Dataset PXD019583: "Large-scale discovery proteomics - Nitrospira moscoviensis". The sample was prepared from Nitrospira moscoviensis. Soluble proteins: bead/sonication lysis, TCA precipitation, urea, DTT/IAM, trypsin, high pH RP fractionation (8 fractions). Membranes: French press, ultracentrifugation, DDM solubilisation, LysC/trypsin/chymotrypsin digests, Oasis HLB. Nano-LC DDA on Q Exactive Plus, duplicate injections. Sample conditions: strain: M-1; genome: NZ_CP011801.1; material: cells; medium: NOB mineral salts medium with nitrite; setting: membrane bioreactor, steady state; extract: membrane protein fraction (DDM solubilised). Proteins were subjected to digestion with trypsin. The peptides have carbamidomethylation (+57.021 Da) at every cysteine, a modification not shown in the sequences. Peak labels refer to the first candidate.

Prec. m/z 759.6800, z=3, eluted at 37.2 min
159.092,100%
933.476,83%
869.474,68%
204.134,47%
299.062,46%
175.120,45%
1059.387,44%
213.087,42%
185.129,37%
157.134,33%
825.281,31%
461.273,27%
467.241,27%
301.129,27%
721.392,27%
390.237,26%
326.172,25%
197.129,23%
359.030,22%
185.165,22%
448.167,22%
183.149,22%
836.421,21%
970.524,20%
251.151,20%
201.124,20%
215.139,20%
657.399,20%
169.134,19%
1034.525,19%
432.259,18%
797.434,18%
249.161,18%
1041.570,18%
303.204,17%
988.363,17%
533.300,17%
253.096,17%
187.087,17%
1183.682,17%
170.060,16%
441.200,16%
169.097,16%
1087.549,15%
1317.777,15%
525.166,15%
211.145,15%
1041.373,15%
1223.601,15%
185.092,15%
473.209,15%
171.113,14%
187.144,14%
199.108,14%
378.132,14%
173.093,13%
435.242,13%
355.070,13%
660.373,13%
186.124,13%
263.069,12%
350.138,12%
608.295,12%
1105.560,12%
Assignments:
- y2 +GK, 204.134
- y3 +V, 303.204
- y4 +S, 390.237
- y5 +A, 461.273
- y7 +LM(ox), 721.392
- y8 +D, 836.421
- y9 +P, 933.476
- y9^2+, 467.241
- y10 +T, 1034.525
- y11 +A, 1105.560
- b3 +GGW, 301.129
- b4 +M(ox), 448.167
- b7 +DFD, 825.281
- b8 +Y, 988.363
- b9 +A, 1059.387
- y2-18, 186.124
- y7-64, 657.399
- y9-64, 869.474
- y9-64^2+, 435.242
- y10-64, 970.524
- y11-18, 1087.549
- b9-18, 1041.373
- internal PDL, 326.172
- internal DYA, 350.138
- internal DFD, 378.132
- internal PDLM(ox), 473.209
- internal M(ox)DFD, 525.166
- immonium W, 159.092
First choice: GGWM(ox)DFDYAIATPDLM(ox)ASVGK
Probability correct: 99%
Modifications: oxidation on M4 and oxidation on M16; Matched intensity: 52%; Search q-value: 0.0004; Precursor neutral mass: 2276.018 Da